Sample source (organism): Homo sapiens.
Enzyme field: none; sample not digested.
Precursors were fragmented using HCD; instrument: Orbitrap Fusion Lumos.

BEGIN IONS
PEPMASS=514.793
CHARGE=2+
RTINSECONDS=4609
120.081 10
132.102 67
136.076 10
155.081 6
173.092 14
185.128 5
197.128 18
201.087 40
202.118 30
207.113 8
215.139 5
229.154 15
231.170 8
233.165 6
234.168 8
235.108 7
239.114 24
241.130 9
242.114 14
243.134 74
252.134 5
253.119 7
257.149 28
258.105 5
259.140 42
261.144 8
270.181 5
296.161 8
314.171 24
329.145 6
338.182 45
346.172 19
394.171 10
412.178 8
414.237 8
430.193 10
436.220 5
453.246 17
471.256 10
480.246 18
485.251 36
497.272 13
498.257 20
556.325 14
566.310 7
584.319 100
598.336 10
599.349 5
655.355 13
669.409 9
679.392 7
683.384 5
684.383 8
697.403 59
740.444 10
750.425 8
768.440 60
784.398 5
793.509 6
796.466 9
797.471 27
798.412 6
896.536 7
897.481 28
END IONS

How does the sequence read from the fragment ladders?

Precursor: m/z 514.793; charge: 2+; neutral mass: 1027.571 Da.

b series, N-terminal end first, starting from the mass of a proton (1.007):
b2 239.114: +238.107 = possibly H + T
b3 338.182: +99.068 = V
b4 485.251: +147.069 = F
b5 584.319: +99.068 = V
b6 697.403: +113.084 = L/I
b7 768.440: +71.037 = A
b8 897.481: +129.041 = E
From the last b ion up to MH+ less water: 113.09 = L/I

Sequence with mass gaps: (238.107 Da)VFVLAEL. Read L as L or I.

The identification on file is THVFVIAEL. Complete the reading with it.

238.107 Da is TH, whose residues add up to 238.107.
Whole peptide: calculated 1027.570 Da, measured 1027.571.

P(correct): 99%
Labelled peaks:
imm. F 120.081
y1 132.102
AE-CO internal 173.092
IA internal 185.128
AE internal 201.087
b2 239.114
y2-H2O 243.134
y2 261.144
y3-H2O 314.171
b3 338.182
b4 485.251
a5 556.325
b5-H2O 566.310
b5 584.319
a6 669.409
b6-H2O 679.392
b6 697.403
a7 740.444
b7-H2O 750.425
b7 768.440
b8 897.481